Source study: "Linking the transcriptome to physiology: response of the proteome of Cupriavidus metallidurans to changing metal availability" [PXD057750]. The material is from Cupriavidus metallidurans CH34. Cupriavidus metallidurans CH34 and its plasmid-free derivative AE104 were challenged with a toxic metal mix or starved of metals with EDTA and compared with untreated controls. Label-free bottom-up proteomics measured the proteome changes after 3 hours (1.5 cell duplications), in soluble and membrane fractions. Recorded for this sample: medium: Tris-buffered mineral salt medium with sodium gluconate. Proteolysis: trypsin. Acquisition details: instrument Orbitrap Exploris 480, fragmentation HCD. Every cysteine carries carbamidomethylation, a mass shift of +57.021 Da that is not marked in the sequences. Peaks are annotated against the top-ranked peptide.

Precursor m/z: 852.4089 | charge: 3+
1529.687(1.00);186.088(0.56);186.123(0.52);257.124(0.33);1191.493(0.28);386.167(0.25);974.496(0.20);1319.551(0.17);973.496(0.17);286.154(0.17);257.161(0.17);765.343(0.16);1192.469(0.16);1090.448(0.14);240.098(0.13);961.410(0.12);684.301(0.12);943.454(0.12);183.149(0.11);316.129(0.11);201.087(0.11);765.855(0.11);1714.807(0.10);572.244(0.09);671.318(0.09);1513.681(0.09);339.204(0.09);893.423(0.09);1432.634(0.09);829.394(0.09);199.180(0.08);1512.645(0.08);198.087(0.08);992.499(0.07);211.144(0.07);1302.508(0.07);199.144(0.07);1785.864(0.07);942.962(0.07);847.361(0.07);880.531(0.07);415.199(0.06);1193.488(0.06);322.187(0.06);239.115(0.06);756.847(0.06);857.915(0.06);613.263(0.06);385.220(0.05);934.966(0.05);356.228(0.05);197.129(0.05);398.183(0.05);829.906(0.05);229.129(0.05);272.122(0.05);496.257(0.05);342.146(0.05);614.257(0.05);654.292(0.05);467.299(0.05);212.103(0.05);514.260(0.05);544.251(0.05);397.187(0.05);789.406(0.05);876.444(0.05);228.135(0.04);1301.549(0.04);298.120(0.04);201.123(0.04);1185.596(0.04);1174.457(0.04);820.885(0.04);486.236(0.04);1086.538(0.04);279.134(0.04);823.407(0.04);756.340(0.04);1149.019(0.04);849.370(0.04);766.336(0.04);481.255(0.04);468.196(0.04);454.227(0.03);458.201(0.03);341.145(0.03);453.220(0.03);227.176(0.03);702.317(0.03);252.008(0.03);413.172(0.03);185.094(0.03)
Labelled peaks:
mz,ion
183.149,int(PL-CO)
186.088,b2
186.123,int(GK)
199.144,int(VV)
201.087,int(AE)
211.144,int(PL)
228.135,int(VAG)
229.129,a3
239.115,b3-H2O
240.098,b3-NH3
257.124,b3
257.161,int(AGK)
272.122,int(AAE)
286.154,int(WV)
298.120,int(EW-H2O)
316.129,int(EW)
322.187,y2
339.204,int(PLQ)
356.228,int(VAGK)
385.220,int(WVV)
386.167,b4
397.187,int(EWV-H2O)
415.199,int(EWV)
453.220,y3
458.201,int(AAEW)
467.299,int(KPLQ)
486.236,int(AEWV)
544.251,a5
572.244,b5
613.263,y4
654.292,b6-NH3
671.318,b6
684.301,y5
756.340,y12-H2O 2+
756.847,y12-NH3 2+
765.343,y12 2+
789.406,b15-NH3 2+
820.885,y13-NH3 2+
823.407,b8-H2O
829.394,y13 2+
847.361,y6
857.915,y14 2+
893.423,y15 2+
942.962,y16 2+
961.410,y7
992.499,y17 2+
1090.448,y8
1174.457,y9-NH3
1191.493,y9
1301.549,y10-H2O
1302.508,y10-NH3
1319.551,y10
1432.634,y11
1512.645,y12-NH3
1529.687,y12
1714.807,y14
1785.864,y15
Leading candidate: NAAEWVVAGKPLQTENYACMFR (confidence 0.99)
Modifications: only the fixed ones | Monoisotopic mass: 2554.2097 Da | Precursor mass error: -1.9 ppm | Intensity explained: 76% | Cleavages seen: 19 of 21 | Observed mass: 2554.205 Da